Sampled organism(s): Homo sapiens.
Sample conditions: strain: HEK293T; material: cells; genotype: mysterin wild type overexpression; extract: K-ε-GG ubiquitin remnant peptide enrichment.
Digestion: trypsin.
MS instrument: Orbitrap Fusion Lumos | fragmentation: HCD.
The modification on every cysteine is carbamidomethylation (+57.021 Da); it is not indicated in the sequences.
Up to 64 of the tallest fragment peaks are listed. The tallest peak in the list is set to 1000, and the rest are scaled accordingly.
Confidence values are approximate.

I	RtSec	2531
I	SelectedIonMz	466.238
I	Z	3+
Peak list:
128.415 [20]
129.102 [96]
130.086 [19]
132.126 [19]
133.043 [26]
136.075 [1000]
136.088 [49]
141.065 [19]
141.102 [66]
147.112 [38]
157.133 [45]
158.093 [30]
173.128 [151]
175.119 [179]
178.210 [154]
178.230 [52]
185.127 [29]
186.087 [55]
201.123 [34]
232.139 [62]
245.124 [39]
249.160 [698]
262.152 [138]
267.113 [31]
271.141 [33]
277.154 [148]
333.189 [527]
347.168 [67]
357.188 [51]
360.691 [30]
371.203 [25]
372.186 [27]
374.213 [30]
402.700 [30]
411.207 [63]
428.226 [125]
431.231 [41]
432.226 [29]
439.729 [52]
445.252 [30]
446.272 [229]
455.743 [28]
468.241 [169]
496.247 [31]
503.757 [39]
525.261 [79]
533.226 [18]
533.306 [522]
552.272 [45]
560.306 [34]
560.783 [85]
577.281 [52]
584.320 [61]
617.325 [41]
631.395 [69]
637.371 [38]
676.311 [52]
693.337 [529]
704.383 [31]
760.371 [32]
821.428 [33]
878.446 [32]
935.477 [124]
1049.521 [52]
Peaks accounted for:
* 175.119 = y1 +R
* 262.152 = y2 +S
* 333.189 = y3 +A
* 446.272 = y4 +I
* 533.306 = y5 +S
* 693.337 = y6 +C
* 347.168 = y6^2
* 935.477 = y7 +K[+114.0429]
* 468.241 = y7^2
* 1049.521 = y8 +N
* 525.261 = y8^2
* 560.783 = y9^2 +A
* 617.325 = y10^2 +L
* 277.154 = b2 +YL
* 704.383 = b5 +ANK[+114.0429]
* 158.093 = y1-NH3
* 245.124 = y2-NH3
* 676.311 = y6-NH3
* 552.272 = y9-NH3^2
* 249.160 = a2
* 157.133 = int. LA-CO
* 173.128 = int. SI-CO
* 185.127 = int. LA
* 186.087 = int. AN
* 201.123 = int. SI
* 357.188 = int. NK[+114.0429]
* 428.226 = int. ANK[+114.0429]
* 133.043 = imm C(cam)
* 136.075 = imm Y
ID: YLANK[+114.0429]CSIASR
Probability: 99%
Modified residues: a diglycine remnant of ubiquitin on K5
Formula: C58H97N19O19S
Theoretical neutral mass: 1395.6929 Da
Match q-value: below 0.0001
From protein: Nucleolar protein 56 (NOP56, O00567)
Residues: 371-381
Protein's organism: Homo sapiens
Residues whose order the peaks leave open: none